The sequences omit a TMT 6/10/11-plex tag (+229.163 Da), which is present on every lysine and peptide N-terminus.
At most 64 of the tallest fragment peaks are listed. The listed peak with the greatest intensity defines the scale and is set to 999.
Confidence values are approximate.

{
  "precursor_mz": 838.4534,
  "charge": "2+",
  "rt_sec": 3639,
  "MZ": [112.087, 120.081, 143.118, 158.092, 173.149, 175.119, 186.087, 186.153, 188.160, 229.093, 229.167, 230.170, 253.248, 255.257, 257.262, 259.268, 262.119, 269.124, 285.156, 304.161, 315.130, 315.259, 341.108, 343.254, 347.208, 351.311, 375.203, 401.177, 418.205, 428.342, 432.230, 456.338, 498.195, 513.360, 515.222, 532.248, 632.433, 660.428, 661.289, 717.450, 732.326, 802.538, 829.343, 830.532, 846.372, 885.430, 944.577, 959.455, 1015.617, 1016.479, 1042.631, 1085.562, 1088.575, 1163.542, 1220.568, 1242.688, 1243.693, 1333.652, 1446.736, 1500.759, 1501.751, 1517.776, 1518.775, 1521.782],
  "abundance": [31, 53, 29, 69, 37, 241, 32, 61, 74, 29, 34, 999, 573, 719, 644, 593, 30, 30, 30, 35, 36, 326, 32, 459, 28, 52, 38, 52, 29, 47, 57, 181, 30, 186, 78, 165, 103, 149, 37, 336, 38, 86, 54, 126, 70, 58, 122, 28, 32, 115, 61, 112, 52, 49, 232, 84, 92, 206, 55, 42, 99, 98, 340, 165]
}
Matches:
1. LLGFGINAENNER | 50%
2. LIGFGINAENNER | 50%
The I/L forms fit the peaks equally well.
Fragment assignments for the leading candidate: 175.119 [y1], 304.161 [y2], 418.205 [y3], 532.248 [y4], 661.289 [y5], 732.326 [y6], 846.372 [y7], 959.455 [y8], 1016.479 [y9], 1163.542 [y10], 1220.568 [y11], 1333.652 [y12], 343.254 [b1], 456.338 [b2], 513.360 [b3], 660.428 [b4], 717.450 [b5], 830.532 [b6], 944.577 [b7], 1015.617 [b8], 158.092 [y1-NH3], 401.177 [y3-NH3], 515.222 [y4-NH3], 829.343 [y7-NH3], 315.259 [a1], 428.342 [a2], 632.433 [a4], 802.538 [a6], 262.119 [internal GFG], 285.156 [internal GIN], 315.130 [internal NAE], 375.203 [internal LGFG], 112.087 [imm R-NH3], 120.081 [imm F], 230.170 [tag ion]

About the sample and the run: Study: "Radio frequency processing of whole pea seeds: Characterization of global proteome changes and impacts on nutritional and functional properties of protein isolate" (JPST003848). Organism: Lathyrus oleraceus subsp. oleraceus. Experimental condition: material: seed protein isolate. Protease: trypsin. Instrument = Q Exactive.